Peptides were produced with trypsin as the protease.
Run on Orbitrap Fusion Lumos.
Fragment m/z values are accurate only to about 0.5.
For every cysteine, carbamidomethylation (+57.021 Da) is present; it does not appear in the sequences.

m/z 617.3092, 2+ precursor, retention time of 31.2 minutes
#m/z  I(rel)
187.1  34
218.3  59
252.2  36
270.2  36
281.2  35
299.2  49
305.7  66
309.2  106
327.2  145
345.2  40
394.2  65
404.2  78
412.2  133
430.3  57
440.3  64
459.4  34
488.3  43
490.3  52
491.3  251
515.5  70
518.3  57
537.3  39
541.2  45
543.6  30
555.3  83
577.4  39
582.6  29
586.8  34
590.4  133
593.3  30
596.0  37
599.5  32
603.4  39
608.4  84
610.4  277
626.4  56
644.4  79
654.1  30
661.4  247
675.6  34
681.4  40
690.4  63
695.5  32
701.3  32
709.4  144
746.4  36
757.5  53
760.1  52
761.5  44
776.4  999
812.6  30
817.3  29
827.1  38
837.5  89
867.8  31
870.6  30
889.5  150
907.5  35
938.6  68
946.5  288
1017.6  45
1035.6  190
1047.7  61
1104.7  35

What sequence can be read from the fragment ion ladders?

The uncharged mass of the precursor at m/z 617.3092 (2+) is 1232.604 Da.

y series, read from the C-terminus, starting from water plus a proton (19.018):
y2 218.3: +199.3 = perhaps A + K/Q (order unknown)
y3 404.2: +185.9 = W
y4 491.3: +87.1 = S
y5 590.4: +99.1 = V
y6 661.4: +71.0 = A
y7 776.4: +115.0 = D
y8 889.5: +113.1 = L/I
y9 946.5: +57.0 = G
y10 1047.7: +101.2 = T
y11 1104.7: +57.0 = G
From the end of the y ladder to the whole peptide (MH+): 128.9 = E

Starting from a proton (1.007), the b series reads from the N-terminus:
b 187.1: +186.1 = perhaps W, or A + D, or E + G, or S + V (order unknown)
b 345.2: +158.1 = perhaps A + S, or G + T (order unknown)

From these steps alone: EGTGLDAVSW[199.3 Da]. L stands for leucine or isoleucine, which have the same mass.

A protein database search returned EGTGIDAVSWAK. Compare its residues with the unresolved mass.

The gap of 199.3 is AK, calculated 199.132.
Whole peptide: calculated 1232.604 Da, measured 1232.604.

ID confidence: 0.99
Assigned peaks: {"187.1": "b2", "218.3": "y2", "270.2": "b3-H2O", "327.2": "b4-H2O", "345.2": "b4", "404.2": "y3", "430.3": "a5", "440.3": "b5-H2O", "491.3": "y4", "555.3": "b6-H2O", "590.4": "y5", "608.4": "p-H2O^2", "626.4": "b7-H2O", "661.4": "y6", "776.4": "y7", "889.5": "y8", "946.5": "y9", "1047.7": "y10", "1104.7": "y11"}